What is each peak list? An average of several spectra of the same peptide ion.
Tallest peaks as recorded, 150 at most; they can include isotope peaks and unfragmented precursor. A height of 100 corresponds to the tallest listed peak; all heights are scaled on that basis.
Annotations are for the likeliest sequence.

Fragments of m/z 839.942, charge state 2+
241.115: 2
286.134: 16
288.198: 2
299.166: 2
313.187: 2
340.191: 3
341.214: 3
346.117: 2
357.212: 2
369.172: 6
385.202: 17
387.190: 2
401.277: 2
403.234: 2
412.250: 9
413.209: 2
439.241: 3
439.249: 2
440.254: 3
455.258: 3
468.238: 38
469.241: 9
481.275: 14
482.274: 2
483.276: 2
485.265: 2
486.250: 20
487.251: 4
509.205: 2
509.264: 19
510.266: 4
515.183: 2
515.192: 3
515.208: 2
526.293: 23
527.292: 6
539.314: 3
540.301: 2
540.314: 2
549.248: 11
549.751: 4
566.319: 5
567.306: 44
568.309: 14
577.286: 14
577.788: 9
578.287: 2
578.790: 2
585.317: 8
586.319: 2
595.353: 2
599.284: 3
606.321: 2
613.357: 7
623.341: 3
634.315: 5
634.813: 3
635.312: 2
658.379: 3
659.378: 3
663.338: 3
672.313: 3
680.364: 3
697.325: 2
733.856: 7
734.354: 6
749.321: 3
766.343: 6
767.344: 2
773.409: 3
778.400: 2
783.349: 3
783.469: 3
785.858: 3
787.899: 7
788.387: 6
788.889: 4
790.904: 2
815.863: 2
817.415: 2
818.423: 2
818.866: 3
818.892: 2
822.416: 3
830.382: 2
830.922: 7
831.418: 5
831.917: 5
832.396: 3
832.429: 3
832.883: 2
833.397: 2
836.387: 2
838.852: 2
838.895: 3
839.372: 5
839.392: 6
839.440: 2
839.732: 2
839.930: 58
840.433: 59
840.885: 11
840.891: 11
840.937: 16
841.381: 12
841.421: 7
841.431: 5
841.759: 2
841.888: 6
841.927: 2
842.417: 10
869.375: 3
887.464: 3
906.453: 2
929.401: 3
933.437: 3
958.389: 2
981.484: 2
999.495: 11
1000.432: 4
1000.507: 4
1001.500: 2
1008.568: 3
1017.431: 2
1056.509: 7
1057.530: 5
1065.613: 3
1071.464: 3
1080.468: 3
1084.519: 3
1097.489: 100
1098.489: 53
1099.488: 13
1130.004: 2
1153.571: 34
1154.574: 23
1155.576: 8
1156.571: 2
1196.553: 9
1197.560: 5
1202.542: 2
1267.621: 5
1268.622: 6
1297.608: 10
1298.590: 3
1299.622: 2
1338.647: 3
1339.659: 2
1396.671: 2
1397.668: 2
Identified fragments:
m/z 288.198: y2
m/z 401.277: y3
m/z 658.379: y6
m/z 773.409: y7
m/z 999.495: y9
m/z 1056.509: y10
m/z 1153.571: y11
m/z 577.286: y11++
m/z 1267.621: y12
m/z 634.315: y12++
m/z 1338.647: y13
m/z 733.856: y15++
m/z 341.214: b4
m/z 412.250: b5
m/z 526.293: b6
m/z 623.341: b7
m/z 680.364: b8
m/z 906.453: b10
m/z 981.484: y9-H2O
m/z 509.264: b6-NH3
m/z 606.321: b7-NH3
m/z 663.338: b8-NH3
m/z 595.353: a7
m/z 830.922: precursor-H2O++
m/z 839.930: precursor++
m/z 313.187: int. IGAA
m/z 510.266: b6-NH3 M+1
m/z 527.292: b6 M+1
m/z 577.788: y11++ M+1
m/z 578.287: y11++ M+2
m/z 578.790: y11++ M+3
m/z 634.813: y12++ M+1
m/z 635.312: y12++ M+2
m/z 734.354: y15++ M+1
m/z 831.418: precursor-H2O++ M+1
m/z 831.917: precursor-H2O++ M+2
m/z 832.429: precursor-H2O++ M+3
m/z 840.433: precursor++ M+1
m/z 840.937: precursor++ M+2
m/z 841.431: precursor++ M+3
m/z 1000.507: y9 M+1
m/z 1001.500: y9 M+2
m/z 1154.574: y11 M+1
m/z 1155.576: y11 M+2
m/z 1156.571: y11 M+3
m/z 1268.622: y12 M+1
m/z 1339.659: y13 M+1
Candidates:
  VIGAANPGPEDAADLLR (prob. 0.99)
Modified residues: none; Elemental formula: C72H119N21O25; Calculated mass: 1677.8686 Da; Share of listed intensity explained: 38%; Bond coverage: 10 of 16; Residues the ladder does not order: V1-I2, G3-A4, P9-E10, A12-D14, L16-R17

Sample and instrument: The sample analysed here came from Zea mays. Note that fragmentation was by CID.